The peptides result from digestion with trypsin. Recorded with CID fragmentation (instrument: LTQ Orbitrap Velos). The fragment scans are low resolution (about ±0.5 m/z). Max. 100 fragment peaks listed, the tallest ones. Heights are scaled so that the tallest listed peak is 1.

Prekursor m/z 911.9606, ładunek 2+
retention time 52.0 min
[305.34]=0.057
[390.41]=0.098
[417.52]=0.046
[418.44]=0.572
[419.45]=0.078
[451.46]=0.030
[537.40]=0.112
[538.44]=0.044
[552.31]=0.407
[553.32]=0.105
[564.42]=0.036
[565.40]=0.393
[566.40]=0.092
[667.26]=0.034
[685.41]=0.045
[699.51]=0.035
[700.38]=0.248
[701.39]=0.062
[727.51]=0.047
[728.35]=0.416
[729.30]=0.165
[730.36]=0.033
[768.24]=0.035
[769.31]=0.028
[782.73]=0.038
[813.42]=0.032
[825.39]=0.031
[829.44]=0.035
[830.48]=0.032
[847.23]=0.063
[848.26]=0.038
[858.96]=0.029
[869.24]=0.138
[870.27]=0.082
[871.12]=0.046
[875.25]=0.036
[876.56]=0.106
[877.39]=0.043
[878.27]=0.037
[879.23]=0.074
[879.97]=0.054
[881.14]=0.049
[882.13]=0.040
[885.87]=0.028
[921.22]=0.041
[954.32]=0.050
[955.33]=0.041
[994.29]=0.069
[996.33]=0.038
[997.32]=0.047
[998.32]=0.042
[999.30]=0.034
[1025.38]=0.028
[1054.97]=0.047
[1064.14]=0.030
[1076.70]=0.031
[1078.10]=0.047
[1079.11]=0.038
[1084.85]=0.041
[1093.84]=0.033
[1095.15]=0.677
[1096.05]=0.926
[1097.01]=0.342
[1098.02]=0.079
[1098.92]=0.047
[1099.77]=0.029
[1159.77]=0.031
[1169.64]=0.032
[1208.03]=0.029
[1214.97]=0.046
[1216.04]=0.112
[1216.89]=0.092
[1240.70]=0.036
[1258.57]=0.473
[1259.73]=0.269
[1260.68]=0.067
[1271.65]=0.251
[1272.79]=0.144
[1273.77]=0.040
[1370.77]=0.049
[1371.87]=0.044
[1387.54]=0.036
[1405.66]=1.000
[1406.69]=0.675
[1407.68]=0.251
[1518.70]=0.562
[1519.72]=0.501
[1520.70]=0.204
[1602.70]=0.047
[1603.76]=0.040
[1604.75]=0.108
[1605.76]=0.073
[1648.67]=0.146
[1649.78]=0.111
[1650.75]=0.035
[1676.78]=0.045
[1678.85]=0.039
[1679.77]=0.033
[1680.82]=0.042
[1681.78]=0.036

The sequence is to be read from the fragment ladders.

Precursor (2+) at m/z 911.9606: neutral mass 1821.907 Da.

From the C-terminus, the y series, with water plus one proton (19.018) as its origin:
y 552.31: +533.29 = a gap that fits K(+304.21) + T (order open)
y 667.26: +114.95 = D
y 768.24: +100.98 = T
y 869.24: +101.00 = T
y 1095.15: +225.91 = a gap that fits E + P, or L/I + L/I (order open)
y 1258.57: +163.42 = Y
y 1405.66: +147.09 = F
Mass difference, last y ion to MH+: 417.25 = L/I with the terminal +304.21

b ions, from the N-terminus, starting at a proton (1.007):
b1 418.44: +417.43 = L/I with the terminal +304.21
b2 565.40: +146.96 = F
b3 728.35: +162.95 = Y
b4 825.39: +97.04 = P
b 1271.65: +446.26 = a stretch of undetermined residues
b 1370.77: +99.12 = V
b 1648.67: +277.90 = a gap that fits D + Y, or F + M, or M + M(+15.99) (order open)
Interval from the last b ion to the full peptide (MH+ less H2O): 156.23 = R

From b 825.39, y 869.24 and the neutral mass: 129.29 = E

Result: (+304.21)-LFYPETTDV[277.90 Da]R, incomplete where a mass is shown. Leu and Ile weigh the same, so both are written L.

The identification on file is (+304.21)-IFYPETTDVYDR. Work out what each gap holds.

YD weighs 278.090, for the gap of 277.90.
Whole peptide: calculated 1821.909 Da, measured 1821.907.

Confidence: 99%
Ion assignments:
390.41 → a1
418.44 → b1
419.45 → b1 isotope
537.40 → a2
552.31 → y4
553.32 → y4 isotope
565.40 → b2
566.40 → b2 isotope
667.26 → y5
700.38 → a3
728.35 → b3
729.30 → b3 isotope
768.24 → y6
825.39 → b4
869.24 → y7
870.27 → y7 isotope
1095.15 → y9
1240.70 → y10-H2O
1258.57 → y10
1259.73 → y10 isotope
1271.65 → b8
1272.79 → b8 isotope
1370.77 → b9
1371.87 → b9 isotope
1387.54 → y11-H2O
1405.66 → y11
1406.69 → y11 isotope
1648.67 → b11
1649.78 → b11 isotope